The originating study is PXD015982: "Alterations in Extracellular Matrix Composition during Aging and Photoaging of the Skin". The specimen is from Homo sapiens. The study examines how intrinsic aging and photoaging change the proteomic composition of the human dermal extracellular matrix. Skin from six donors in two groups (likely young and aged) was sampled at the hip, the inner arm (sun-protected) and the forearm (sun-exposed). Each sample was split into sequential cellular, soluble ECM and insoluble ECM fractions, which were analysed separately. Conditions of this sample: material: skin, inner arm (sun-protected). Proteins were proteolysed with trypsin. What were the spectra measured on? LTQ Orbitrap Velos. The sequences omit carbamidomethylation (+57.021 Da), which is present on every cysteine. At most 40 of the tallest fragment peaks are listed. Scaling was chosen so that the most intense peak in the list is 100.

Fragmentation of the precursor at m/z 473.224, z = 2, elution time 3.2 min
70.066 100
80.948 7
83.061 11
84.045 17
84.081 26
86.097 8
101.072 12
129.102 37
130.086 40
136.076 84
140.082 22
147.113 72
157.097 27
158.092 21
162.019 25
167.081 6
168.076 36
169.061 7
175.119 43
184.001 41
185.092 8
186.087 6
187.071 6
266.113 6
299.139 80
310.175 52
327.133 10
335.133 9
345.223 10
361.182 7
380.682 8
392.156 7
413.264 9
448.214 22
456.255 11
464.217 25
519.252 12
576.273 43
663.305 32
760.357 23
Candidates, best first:
* QGPSGASGER [0.99]
Calculated monoisotopic mass: 944.4312 Da
Bonds covered: 7 of 9
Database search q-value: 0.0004
Protein: Collagen alpha-1(I) chain (COL1A1, P02452)
Position in protein: 985-994
Protein's organism: Homo sapiens
Neutral mass: 944.433 Da
Marked peaks:
70.066 100 immonium P
80.948 7 ?
83.061 11 ?
84.045 17 immonium E-H2O
84.081 26 ?
86.097 8 ?
101.072 12 a1
129.102 37 ?
130.086 40 ?
136.076 84 ?
140.082 22 ?
147.113 72 ?
157.097 27 ?
158.092 21 a2
162.019 25 ?
167.081 6 ?
168.076 36 b2-H2O
169.061 7 b2-NH3
175.119 43 y1
184.001 41 ?
185.092 8 ?
186.087 6 b2
187.071 6 ?
266.113 6 b3-NH3
299.139 80 ?
310.175 52 ?
327.133 10 ?
335.133 9 ?
345.223 10 ?
361.182 7 y3
380.682 8 y8^2
392.156 7 ?
413.264 9 ?
448.214 22 y4
456.255 11 ?
464.217 25 p-H2O^2
519.252 12 y5
576.273 43 y6
663.305 32 y7
760.357 23 y8